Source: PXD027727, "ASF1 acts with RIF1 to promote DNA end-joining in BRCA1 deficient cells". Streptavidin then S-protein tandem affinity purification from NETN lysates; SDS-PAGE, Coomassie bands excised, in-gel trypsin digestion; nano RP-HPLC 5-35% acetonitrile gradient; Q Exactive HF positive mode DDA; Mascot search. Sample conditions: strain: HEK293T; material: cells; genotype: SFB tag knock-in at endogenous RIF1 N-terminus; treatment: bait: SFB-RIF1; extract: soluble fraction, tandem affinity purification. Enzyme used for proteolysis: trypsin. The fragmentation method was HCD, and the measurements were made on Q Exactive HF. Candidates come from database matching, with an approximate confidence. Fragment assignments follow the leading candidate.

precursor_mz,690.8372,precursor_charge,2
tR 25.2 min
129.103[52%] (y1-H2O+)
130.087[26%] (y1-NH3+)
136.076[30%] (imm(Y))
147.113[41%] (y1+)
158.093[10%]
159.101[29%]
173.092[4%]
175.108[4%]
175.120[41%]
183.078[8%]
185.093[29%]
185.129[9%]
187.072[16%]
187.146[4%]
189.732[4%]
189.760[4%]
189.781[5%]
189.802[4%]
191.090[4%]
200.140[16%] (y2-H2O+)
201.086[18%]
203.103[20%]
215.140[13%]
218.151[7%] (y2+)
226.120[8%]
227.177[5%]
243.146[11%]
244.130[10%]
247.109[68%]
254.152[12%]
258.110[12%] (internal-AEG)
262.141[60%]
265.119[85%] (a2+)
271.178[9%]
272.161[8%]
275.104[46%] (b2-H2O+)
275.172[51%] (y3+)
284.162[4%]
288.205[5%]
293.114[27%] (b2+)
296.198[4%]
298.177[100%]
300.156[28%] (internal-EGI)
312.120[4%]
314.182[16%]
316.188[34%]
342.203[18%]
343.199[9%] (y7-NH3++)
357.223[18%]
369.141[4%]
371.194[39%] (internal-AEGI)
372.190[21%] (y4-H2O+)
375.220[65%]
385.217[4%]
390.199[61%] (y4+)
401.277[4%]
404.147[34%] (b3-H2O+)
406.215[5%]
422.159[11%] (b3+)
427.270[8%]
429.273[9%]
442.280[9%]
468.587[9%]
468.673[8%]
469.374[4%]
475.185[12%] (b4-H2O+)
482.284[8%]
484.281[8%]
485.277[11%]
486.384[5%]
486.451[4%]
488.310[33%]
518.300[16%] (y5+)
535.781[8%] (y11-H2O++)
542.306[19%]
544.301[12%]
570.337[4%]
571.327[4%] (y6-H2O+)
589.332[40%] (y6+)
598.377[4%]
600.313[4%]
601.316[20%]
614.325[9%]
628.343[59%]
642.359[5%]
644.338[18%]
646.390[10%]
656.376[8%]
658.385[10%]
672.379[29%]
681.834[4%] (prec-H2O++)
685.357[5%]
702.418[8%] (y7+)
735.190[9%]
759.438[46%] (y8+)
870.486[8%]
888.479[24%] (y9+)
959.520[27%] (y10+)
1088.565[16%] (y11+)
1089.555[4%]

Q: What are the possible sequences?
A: EYEAEGIAKDGAK 99%

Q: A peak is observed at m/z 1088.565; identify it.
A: Peak m/z 1088.565 -> y11+: the last 11 residues (EAEGIAKDGAK), charge 1+.

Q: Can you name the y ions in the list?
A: y1, y2, y3, y4, y5, y6, y7, y8, y9, y10 and y11.

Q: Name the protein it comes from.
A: Methylcrotonoyl-CoA carboxylase beta chain, mitochondrial (MCCC2, Q9HCC0), residues 412 to 424.

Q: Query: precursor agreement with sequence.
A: The calculated m/z is 690.8357, so the error is +2.2 ppm.